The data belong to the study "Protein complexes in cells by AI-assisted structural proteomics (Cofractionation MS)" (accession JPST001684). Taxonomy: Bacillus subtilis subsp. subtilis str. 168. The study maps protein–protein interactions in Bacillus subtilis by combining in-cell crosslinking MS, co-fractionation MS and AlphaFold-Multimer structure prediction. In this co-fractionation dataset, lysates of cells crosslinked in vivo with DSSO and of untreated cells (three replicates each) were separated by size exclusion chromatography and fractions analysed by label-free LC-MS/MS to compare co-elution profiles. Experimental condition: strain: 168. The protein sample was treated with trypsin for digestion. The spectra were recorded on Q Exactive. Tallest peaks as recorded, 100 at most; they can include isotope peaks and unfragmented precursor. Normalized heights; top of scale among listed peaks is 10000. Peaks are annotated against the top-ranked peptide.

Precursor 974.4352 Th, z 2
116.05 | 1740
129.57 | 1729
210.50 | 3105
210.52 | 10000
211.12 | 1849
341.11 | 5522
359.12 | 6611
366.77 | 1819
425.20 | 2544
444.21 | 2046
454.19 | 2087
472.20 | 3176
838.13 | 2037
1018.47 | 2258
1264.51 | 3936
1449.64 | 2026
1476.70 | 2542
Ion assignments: 425.20 [y(3) +YDK], 1264.51 [y(10)], 359.12 [b(3) +EDN], 472.20 [b(4) +I], 341.11 [b(3)-H2O], 454.19 [b(4)-H2O]
Match: EDNIVIMDQNSTYYDK (confidence 90%)
Modifications: none; Formula: C83H126N20O32S; Calculated mass: 1946.8568 Da; Matched intensity: 43%; Backbone bonds with an ion: 4 of 15; From protein: Flagellar M-ring protein (fliF, P23447); Position in protein: 208-223; Species: Bacillus subtilis